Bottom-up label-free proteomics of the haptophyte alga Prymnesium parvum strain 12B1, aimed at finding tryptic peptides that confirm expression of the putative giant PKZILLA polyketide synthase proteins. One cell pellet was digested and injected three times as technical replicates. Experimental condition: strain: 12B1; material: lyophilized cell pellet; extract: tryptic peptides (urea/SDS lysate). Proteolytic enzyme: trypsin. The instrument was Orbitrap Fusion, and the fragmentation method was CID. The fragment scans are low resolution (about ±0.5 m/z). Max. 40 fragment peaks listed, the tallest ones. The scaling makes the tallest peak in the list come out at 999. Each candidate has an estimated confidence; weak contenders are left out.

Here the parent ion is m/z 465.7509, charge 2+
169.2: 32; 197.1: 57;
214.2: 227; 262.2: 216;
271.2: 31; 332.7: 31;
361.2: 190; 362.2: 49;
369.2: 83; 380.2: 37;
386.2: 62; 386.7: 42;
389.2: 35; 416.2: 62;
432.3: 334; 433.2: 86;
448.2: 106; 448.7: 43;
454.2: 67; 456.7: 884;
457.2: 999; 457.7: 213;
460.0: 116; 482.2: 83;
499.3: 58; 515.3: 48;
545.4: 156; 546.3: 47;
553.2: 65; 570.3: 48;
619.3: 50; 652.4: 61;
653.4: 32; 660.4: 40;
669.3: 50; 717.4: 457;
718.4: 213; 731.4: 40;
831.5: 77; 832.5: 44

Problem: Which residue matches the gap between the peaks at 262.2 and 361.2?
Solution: The match is valine (V): gap 99.0, residue mass 99.1.

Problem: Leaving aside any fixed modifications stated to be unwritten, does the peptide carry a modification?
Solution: No.

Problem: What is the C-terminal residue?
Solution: Arginine, written R.

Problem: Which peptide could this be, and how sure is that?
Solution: VNGDLAVSR
Confidence: almost certain

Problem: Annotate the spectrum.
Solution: 262.2 is y2 | 361.2 is y3 | 432.3 is y4 | 545.4 is y5 | 660.4 is y6 | 717.4 is y7 | 831.5 is y8 | 416.2 is y8 2+ | 214.2 is b2 | 271.2 is b3 | 386.2 is b4 | 499.3 is b5 | 570.3 is b6 | 669.3 is b7 | 197.1 is b2-NH3 | 369.2 is b4-NH3 | 482.2 is b5-NH3 | 553.2 is b6-NH3 | 652.4 is b7-NH3 | 456.7 is precursor-H2O 2+ | 362.2 is y3 iso1 | 433.2 is y4 iso1 | 546.3 is y5 iso1 | 653.4 is b7-NH3 iso1 | 718.4 is y7 iso1 | 832.5 is y8 iso1

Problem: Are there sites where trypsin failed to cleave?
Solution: Zero.